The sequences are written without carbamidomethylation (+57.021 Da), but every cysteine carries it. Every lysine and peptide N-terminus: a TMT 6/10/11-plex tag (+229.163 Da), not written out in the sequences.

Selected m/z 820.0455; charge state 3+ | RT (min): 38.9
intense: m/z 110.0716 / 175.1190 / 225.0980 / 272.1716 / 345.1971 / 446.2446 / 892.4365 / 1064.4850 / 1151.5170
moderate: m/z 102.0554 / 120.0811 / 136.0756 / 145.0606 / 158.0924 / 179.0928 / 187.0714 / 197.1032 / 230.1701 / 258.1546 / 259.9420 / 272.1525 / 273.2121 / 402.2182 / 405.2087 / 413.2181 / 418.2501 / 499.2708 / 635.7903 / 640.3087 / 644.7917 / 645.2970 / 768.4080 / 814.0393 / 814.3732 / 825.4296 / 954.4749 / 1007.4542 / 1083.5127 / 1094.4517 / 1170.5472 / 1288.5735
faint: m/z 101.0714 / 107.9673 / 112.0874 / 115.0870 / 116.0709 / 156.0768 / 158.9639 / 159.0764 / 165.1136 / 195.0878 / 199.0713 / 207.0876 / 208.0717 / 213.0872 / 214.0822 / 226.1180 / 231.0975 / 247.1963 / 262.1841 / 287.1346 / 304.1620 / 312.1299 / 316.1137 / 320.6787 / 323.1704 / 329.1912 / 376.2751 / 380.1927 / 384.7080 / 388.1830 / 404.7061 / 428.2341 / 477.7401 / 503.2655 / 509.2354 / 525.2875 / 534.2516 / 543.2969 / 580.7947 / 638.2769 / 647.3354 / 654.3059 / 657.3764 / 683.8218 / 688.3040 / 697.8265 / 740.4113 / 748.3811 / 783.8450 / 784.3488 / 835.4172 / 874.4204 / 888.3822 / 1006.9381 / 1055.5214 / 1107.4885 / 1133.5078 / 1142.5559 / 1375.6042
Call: DTPPQGEESHSGDGSTLETER
Confidence: 0.90
Modifications: only the fixed ones; Intensity explained: 74%; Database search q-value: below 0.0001; Taxon: Mus musculus; Neutral mass: 2457.115 Da; Stretches of unproven order: P4-Q5
Peak assignments: 175.1190 y(1); 304.1620 y(2); 405.2087 y(3); 534.2516 y(4); 647.3354 y(5); 748.3811 y(6); 835.4172 y(7); 892.4365 y(8); 1007.4542 y(9); 1064.4850 y(10); 1151.5170 y(11); 1288.5735 y(12); 644.7917 y(12) 2+; 1375.6042 y(13); 688.3040 y(13) 2+; 1006.9381 y(19) 2+; 345.1971 b(1); 446.2446 b(2); 543.2969 b(3); 768.4080 b(5); 825.4296 b(6); 954.4749 b(7); 1083.5127 b(8); 1170.5472 b(9); 654.3059 b(10) 2+; 697.8265 b(11) 2+; 783.8450 b(13) 2+; 158.0924 y(1)-NH3; 287.1346 y(2)-NH3; 388.1830 y(3)-NH3; 874.4204 y(8)-H2O; 1133.5078 y(11)-H2O; 635.7903 y(12)-H2O 2+; 428.2341 b(2)-H2O; 525.2875 b(3)-H2O; 645.2970 b(10)-H2O 2+; 418.2501 a(2); 740.4113 a(5); 1055.5214 a(8); 1142.5559 a(9); 814.0393 prec-H2O 3+; 814.3732 prec-NH3 3+; 145.0606 internal-SG; 159.0764 internal-GE-CO; 187.0714 internal-GE; 197.1032 internal-SH-CO; 207.0876 internal-SH-H2O; 213.0872 internal-ET-H2O; 225.0980 internal-SH; 226.1180 internal-PQ; 231.0975 internal-ET; 312.1299 internal-SHS; 316.1137 internal-GEE; 323.1704 internal-PPQ; 380.1927 internal-PPQG; 509.2354 internal-PPQGE; 638.2769 internal-PPQGEE; 101.0714 immonium Q; 102.0554 immonium E; 110.0716 immonium H; 112.0874 immonium R-NH3; 230.1701 whole tag; 784.3488 b(13) 2+ M+1

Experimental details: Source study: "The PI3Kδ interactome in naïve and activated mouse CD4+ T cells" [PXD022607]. Organism of origin: Mus musculus. The protease here was trypsin. Peptides were fragmented with HCD and the spectra were recorded on Q Exactive Plus.